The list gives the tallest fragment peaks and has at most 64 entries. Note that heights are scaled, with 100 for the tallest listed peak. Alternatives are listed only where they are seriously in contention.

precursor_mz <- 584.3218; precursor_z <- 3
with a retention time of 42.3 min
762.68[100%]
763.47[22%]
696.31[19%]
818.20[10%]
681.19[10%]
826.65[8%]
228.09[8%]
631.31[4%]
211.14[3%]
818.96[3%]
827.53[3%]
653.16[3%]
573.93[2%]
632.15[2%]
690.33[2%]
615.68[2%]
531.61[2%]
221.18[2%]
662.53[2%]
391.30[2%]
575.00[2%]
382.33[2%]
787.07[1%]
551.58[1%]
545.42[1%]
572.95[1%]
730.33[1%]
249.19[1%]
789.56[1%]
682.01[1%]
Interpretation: VQYVAEGSKPVWLFK (90%)
Mods: none
Formula: C85H127N19O21
Monoisotopic mass: 1749.9454 Da
Precursor error: -1.0 ppm
Cleavages seen: 5 of 14
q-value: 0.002
Residues the ladder does not order: A5-E6, G7-K15
Explained peaks:
b2-NH3	211.14
b2	228.09
y9(2+)	531.61
y11(2+)	631.31
y12(2+)	681.19
b6	690.33
y13(2+)	762.68
y14(2+)	826.65

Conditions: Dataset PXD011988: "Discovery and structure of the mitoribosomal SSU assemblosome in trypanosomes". Origin (species): Trypanosoma brucei brucei TREU927. Experimental condition: strain: TREU927; material: affinity-purified mitoribosomal small subunit assembly intermediate. Peptides were generated by digestion with trypsin. The instrument used was LTQ Orbitrap Elite. The fragment scans are low resolution (about ±0.5 m/z).